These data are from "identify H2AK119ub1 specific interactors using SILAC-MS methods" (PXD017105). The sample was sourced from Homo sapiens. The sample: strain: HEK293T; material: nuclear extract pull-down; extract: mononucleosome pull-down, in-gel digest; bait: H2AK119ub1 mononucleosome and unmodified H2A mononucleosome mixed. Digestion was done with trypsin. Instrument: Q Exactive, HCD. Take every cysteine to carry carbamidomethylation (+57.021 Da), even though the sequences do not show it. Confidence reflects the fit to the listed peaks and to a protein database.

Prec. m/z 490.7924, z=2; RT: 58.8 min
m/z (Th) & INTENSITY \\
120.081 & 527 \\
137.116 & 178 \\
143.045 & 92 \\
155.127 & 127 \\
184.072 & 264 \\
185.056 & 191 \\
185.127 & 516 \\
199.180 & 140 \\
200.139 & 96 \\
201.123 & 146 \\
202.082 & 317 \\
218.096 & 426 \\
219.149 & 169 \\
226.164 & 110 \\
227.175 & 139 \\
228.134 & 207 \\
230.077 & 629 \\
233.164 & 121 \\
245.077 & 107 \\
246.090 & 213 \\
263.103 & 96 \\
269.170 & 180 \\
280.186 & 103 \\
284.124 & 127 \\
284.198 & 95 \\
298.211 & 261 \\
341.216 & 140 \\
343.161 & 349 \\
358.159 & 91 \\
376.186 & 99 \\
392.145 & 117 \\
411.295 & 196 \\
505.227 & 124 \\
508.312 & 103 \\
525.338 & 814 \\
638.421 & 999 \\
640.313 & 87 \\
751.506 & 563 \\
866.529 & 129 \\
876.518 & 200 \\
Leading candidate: NDLLNIIR(+10.01), 0.99
Mods: a heavy SILAC label on R8
Monoisotopic mass: 979.5690 Da
Share of listed intensity explained: 58%
From protein: Telomeric repeat-binding factor 2 (TERF2, Q15554)
Organism: Homo sapiens
Observed mass: 979.570 Da
Residues whose order the peaks leave open: none
Fragment annotation: 185.127 (y1); 199.180 (LL-28 internal); 200.139 (LN-28 internal); 202.082 (a2); 227.175 (LL internal); 228.134 (LN internal); 230.077 (b2); 298.211 (y2); 341.216 (LLN internal); 343.161 (b3); 411.295 (y3); 508.312 (y4-17); 525.338 (y4); 638.421 (y5); 751.506 (y6); 866.529 (y7)